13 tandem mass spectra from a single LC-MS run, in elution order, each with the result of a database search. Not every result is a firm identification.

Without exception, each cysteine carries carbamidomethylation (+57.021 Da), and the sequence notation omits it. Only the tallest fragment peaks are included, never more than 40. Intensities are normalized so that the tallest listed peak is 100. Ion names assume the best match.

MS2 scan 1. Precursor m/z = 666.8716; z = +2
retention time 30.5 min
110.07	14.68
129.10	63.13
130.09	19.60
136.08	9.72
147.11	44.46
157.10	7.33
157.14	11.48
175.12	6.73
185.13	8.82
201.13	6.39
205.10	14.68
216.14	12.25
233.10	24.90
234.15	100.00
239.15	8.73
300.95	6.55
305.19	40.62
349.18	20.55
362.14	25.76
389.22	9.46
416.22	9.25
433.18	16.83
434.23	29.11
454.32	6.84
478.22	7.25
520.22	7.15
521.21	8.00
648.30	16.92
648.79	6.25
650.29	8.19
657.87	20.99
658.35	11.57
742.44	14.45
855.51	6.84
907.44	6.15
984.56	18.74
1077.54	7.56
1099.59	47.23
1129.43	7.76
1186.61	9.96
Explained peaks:
  147.11 y1 +K
  234.15 y2 +S
  349.18 y3 +D
  478.22 y4 +E
  454.32 b4
  742.44 b7 +SSN
  855.51 b8 +L
  984.56 b9 +E
  1099.59 b10 +D
  1186.61 b11 +S
  129.10 y1-H2O
  130.09 y1-NH3
  216.14 y2-H2O
  239.15 b2-NH3
  657.87 prec-H2O^2
  658.35 prec-NH3^2
Candidate sequences: {"VRVVSSNLEDSK": "confident"}
Error: +18.1 ppm; Bond coverage: 6 of 11; Protein match: Bifunctional protein GlmU (glmU, A0AAW8R9D3); Species: Carnobacterium divergens; Precursor neutral mass: 1331.729 Da

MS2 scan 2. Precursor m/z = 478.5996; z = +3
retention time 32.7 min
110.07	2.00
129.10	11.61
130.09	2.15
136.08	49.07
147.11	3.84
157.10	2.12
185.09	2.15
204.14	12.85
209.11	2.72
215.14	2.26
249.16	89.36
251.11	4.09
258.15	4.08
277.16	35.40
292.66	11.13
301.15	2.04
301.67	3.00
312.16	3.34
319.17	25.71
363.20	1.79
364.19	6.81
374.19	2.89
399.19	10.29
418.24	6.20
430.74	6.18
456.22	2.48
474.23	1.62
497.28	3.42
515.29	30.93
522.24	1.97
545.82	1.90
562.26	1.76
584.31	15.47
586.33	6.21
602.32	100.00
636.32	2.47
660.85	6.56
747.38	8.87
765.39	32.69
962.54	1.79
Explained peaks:
  147.11 y1 +K
  586.33 y5
  962.54 y8 +TFK
  545.82 y9^2 +K
  660.85 y11^2 +DD
  129.10 y1-H2O
  130.09 y1-NH3
Candidate sequences: {"IDDKTFKPDNIK": "fairly confident"}
Error: +14.5 ppm; Bond coverage: 5 of 11; Protein match: DUF4352 domain-containing protein (CKN69_01020, A0A5F0MHQ3); Species: Carnobacterium divergens; Precursor neutral mass: 1432.777 Da

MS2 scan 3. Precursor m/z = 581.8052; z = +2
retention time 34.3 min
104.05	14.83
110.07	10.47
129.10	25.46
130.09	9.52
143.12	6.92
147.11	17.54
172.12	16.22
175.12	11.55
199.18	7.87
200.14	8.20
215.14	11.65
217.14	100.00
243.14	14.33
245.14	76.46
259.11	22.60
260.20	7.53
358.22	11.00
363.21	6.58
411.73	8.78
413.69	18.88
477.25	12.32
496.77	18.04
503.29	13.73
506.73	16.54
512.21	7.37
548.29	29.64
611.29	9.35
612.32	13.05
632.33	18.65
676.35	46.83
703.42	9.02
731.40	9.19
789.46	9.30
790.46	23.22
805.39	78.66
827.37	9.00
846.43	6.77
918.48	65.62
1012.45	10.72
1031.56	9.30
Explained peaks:
  175.12 y1 +R
  363.21 y3 +TS
  477.25 y4 +N
  548.29 y5 +A
  676.35 y6 +Q
  805.39 y7 +E
  918.48 y8 +I
  1031.56 y9 +L
  245.14 b2 +ML
  358.22 b3 +I
  217.14 a2
  215.14 internal IE-CO
  243.14 internal IE
  104.05 immonium M
Candidate sequences: {"MLIEQANTSR": "confident"}
Error: +12.6 ppm; Bond coverage: 8 of 9; Precursor neutral mass: 1161.596 Da

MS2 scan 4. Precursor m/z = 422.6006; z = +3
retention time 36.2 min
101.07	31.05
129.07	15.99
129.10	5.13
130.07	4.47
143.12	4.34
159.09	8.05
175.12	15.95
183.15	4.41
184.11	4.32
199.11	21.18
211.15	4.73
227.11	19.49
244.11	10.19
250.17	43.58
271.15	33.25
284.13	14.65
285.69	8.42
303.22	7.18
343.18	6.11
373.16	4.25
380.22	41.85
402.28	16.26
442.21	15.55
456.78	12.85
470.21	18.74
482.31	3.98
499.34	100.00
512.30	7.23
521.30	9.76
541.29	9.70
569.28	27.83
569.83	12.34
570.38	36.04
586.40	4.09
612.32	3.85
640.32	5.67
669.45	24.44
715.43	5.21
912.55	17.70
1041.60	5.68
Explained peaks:
  175.12 y1 +R
  303.22 y2 +K
  715.43 y7
Candidate sequences: {"VQPLIGGANIKR": "fairly confident"}
Error: +14.5 ppm; Bond coverage: 3 of 11; Precursor neutral mass: 1264.780 Da

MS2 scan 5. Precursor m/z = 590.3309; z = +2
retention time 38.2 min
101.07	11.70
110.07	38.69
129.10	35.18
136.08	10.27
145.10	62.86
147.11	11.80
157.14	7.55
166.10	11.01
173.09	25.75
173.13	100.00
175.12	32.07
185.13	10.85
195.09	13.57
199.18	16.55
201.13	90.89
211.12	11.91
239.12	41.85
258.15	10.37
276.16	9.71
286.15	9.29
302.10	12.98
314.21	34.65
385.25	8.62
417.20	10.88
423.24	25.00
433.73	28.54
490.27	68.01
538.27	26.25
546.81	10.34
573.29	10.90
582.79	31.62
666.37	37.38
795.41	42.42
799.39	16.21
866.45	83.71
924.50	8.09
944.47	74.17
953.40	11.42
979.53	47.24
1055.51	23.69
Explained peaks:
  175.12 y1 +R
  423.24 y3 +FT
  538.27 y4 +D
  666.37 y5 +K
  795.41 y6 +E
  866.45 y7 +A
  433.73 y7^2
  979.53 y8 +L
  490.27 y8^2
  546.81 y9^2 +L
  201.13 b2 +SL
  314.21 b3 +L
  385.25 b4 +A
  173.13 a2
  157.14 internal LA-CO
  185.13 internal LA
  258.15 internal EK
Candidate sequences: {"SLLAEKDFTR": "confident"}
Error: +15.0 ppm; Bond coverage: 8 of 9; Protein match: Ornithine carbamoyltransferase (argF, A0AAW8R9Z6); Species: Carnobacterium divergens; Precursor neutral mass: 1178.647 Da

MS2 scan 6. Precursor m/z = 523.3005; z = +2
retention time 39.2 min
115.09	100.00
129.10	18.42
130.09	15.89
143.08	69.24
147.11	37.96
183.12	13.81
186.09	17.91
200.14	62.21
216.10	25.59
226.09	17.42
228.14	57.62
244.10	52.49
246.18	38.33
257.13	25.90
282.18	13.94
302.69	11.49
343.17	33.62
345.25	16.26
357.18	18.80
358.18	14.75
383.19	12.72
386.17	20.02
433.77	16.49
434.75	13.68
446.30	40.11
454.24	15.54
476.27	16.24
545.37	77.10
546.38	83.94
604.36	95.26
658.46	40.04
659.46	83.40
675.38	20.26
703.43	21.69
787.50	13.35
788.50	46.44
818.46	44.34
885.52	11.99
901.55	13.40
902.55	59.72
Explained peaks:
  147.11 y1 +K
  604.36 y5
  302.69 y5^2
  703.43 y6 +V
  818.46 y7 +D
  228.14 b2 +NL
  343.17 b3 +D
  129.10 y1-H2O
  130.09 y1-NH3
  200.14 a2
Candidate sequences: {"NLDVPGFRK": "confident"}
Error: +14.2 ppm; Bond coverage: 4 of 8; Protein match: Trigger factor (tig, A0A4R9CHU2); Species: Carnobacterium divergens; Precursor neutral mass: 1044.586 Da
Apparently also in the isolation window: AANEIVTVVK, 2+, precursor 522.32. Ions: b2 143.08, y2 246.18, b3 257.13, y3 345.25, b4 386.17, y4 446.30, y5 545.37, y6 658.46, y7 787.50, y8 901.55

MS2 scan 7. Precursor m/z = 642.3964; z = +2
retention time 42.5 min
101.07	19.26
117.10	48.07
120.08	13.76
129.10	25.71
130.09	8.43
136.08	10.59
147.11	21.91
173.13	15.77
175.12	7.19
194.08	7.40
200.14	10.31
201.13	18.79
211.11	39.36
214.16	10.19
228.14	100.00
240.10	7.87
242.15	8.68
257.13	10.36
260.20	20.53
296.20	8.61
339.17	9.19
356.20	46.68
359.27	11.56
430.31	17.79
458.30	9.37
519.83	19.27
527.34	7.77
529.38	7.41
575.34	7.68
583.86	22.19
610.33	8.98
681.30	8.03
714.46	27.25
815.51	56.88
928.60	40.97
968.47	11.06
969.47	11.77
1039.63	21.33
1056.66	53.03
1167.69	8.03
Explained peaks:
  147.11 y1 +K
  260.20 y2 +I
  359.27 y3 +V
  430.31 y4 +A
  529.38 y5 +V
  714.46 y7 +AN
  815.51 y8 +T
  928.60 y9 +L
  1056.66 y10 +Q
  228.14 b2 +VQ
  356.20 b3 +Q
  129.10 y1-H2O
  130.09 y1-NH3
  1039.63 y10-NH3
  519.83 y10-H2O^2
  1167.69 y11-NH3
  583.86 y11-H2O^2
  211.11 b2-NH3
  339.17 b3-NH3
  200.14 a2
  214.16 internal QL-CO
  242.15 internal QL
  257.13 internal QQ
  101.07 immonium Q
Candidate sequences: {"VQQLTANVAVIK": "confident"}
Error: +13.5 ppm; Bond coverage: 9 of 11; Protein match: Chromosome partition protein Smc (smc, A0A7Z8CXQ5); Species: Carnobacterium divergens; Precursor neutral mass: 1282.778 Da

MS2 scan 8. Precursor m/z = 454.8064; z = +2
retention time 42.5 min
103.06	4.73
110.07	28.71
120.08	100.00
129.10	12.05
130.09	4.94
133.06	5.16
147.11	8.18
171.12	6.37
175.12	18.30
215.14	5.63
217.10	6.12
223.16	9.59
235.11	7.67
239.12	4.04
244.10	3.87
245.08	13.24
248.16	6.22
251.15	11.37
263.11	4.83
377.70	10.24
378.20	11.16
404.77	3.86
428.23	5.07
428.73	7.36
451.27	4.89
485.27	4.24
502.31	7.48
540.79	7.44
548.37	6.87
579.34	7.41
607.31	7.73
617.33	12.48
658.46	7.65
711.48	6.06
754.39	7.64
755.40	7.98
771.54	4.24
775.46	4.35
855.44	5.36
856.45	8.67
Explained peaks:
  147.11 y1 +K
  248.16 y2 +T
  658.46 y6
  771.54 y7 +L
  251.15 b2 +HL
  548.37 b5 +LLA
  129.10 y1-H2O
  130.09 y1-NH3
  223.16 a2
  110.07 immonium H
Candidate sequences: {"HLLLALTK": "confident"}
Error: +14.0 ppm; Bond coverage: 5 of 7; Protein match: Heptaprenyl diphosphate synthase (CKN69_00745, A0A2R7ZYA5); Species: Carnobacterium divergens; Precursor neutral mass: 907.598 Da
Apparently also in the isolation window: FDELTHDLVDR, 3+, precursor 453.90. Ions: y1 175.12, b2 263.11, y4 502.31, y5 617.33, y6 754.39, y7 855.44

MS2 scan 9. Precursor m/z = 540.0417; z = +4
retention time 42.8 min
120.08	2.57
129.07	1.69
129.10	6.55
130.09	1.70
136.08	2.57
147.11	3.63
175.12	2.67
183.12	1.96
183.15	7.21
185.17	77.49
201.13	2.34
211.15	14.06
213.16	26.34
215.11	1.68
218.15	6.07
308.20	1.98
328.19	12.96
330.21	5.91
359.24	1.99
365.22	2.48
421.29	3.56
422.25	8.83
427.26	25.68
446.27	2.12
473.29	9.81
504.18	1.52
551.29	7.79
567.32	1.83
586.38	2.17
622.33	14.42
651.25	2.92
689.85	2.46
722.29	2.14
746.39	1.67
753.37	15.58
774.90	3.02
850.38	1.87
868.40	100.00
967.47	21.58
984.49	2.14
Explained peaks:
  175.12 y1 +R
  359.24 y3 +AI
  473.29 y4 +N
  567.32 b5-H2O
  201.13 a2
Candidate sequences: {"EVDKISANEDEKNVLNAIR": "tentative"}
Precursor neutral mass: 2156.138 Da

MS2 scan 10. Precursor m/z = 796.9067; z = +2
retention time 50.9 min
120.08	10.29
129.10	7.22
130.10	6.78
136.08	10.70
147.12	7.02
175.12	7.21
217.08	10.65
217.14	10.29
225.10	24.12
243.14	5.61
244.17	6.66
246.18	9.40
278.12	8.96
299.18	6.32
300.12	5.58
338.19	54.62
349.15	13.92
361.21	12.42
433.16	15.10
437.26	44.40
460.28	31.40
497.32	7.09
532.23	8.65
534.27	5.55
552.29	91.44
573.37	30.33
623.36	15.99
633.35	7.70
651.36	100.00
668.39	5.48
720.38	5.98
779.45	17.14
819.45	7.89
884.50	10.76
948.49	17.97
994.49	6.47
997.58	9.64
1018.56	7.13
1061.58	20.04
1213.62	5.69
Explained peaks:
  175.12 y1 +R
  720.38 y6
  819.45 y7 +V
  948.49 y8 +E
  1061.58 y9 +I
  217.08 b2 +DT
  433.16 b4 +TD
  532.23 b5 +V
  884.50 y8-CH4SO
  997.58 y9-CH4SO
  300.12 b3-H2O
Candidate sequences: {"DTTDVIEVM[Oxidation]EAVVR": "fairly confident"}
Error: +14.1 ppm; Bond coverage: 7 of 13; Precursor neutral mass: 1591.799 Da

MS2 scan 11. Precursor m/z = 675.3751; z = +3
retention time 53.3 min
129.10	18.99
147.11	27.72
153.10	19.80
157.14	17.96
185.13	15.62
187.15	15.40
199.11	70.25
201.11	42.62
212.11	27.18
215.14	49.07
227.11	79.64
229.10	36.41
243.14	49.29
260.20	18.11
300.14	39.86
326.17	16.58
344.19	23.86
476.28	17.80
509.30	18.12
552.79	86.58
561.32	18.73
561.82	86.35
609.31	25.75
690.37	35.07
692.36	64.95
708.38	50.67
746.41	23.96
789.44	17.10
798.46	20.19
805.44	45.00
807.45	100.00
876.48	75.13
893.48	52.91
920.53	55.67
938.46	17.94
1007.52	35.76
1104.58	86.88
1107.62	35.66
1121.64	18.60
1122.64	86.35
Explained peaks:
  147.11 y1 +K
  260.20 y2 +I
  476.28 y4 +SE
  692.36 y6 +SE
  805.44 y7 +L
  876.48 y8 +A
  1007.52 y9 +M
  1104.58 y10 +P
  552.79 y10^2
  243.14 b2 +EI
  609.31 b5 +HQT
  708.38 b6 +V
  807.45 b7 +V
  920.53 b8 +L
  509.30 b9^2 +P
  129.10 y1-H2O
  690.37 b6-H2O
  789.44 b7-H2O
  215.14 a2
  157.14 internal AL-CO
  185.13 internal AL
  201.11 internal PM-CO
  229.10 internal PM
  300.14 internal PMA
Candidate sequences: {"EIHQTVVLPMALSESEIK": "confident"}
Error: +18.5 ppm; Bond coverage: 12 of 17; Protein match: Uncharacterized protein (CKN69_04920, A0A7Z8G5X6); Species: Carnobacterium divergens; Precursor neutral mass: 2023.103 Da

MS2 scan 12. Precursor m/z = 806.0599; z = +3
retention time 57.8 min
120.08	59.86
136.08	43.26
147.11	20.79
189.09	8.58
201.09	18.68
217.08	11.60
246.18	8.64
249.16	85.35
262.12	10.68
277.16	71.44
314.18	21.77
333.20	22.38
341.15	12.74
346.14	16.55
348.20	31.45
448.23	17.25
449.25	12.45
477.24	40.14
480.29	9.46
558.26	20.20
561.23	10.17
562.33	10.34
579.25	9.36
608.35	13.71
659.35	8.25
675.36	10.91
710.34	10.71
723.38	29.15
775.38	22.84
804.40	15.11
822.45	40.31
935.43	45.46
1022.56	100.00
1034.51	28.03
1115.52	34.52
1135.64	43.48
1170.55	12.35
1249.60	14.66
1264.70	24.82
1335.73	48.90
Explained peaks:
  147.11 y1 +K
  246.18 y2 +V
  775.38 y7
  1115.52 y10 +PDQ
  558.26 y10^2
  710.34 b6
  1170.55 b10-H2O
  341.15 internal PDQ
  120.08 immonium F
Candidate sequences: {"ADLIHCPFFSLPDQPMDGEVK": "fairly confident"}
Error: +14.0 ppm; Bond coverage: 5 of 20; Precursor neutral mass: 2415.158 Da
Apparently also in the isolation window: YLAEISLVDQSFVK, 2+, precursor 806.45. Ions: b2 277.16, b3 348.20, b4 477.24, y4 480.29, y5 608.35, y6 723.38, y7 822.45, y9 1022.56, y11 1264.70, y12 1335.73

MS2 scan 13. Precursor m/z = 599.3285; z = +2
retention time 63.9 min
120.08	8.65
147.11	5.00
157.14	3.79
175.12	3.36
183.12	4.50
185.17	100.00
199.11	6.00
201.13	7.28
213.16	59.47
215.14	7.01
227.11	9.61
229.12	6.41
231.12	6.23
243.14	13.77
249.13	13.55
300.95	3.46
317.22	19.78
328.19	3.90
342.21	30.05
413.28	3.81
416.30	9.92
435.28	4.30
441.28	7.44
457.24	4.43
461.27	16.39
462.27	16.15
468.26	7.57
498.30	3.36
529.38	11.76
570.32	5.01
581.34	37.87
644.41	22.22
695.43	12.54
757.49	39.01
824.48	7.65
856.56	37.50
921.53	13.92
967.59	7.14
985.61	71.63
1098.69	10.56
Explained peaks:
  175.12 y1 +R
  435.28 y3 +FI
  695.43 y5 +LF
  824.48 y6 +E
  921.53 y7 +P
  461.27 y7^2
  249.13 a2
  120.08 immonium F
Candidate sequences: {"EFPELFFIR": "fairly confident"}
Error: +16.2 ppm; Bond coverage: 5 of 8; Precursor neutral mass: 1196.642 Da
Apparently also in the isolation window: VLEVLDLVGLK, 2+, precursor 599.38. Ions: y1 147.11, b2 213.16, y3 317.22, b3 342.21, b4 441.28, y5 529.38, y6 644.41, y7 757.49, y8 856.56, y9 985.61, y10 1098.69

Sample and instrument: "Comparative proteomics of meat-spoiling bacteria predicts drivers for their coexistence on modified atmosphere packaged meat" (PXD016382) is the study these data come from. Experimental condition: material: bacterial cells; medium: meat simulation medium; time: exponential growth phase. Protease for the digest: trypsin. The instrument was Q Exactive HF-X, and the fragmentation method was HCD.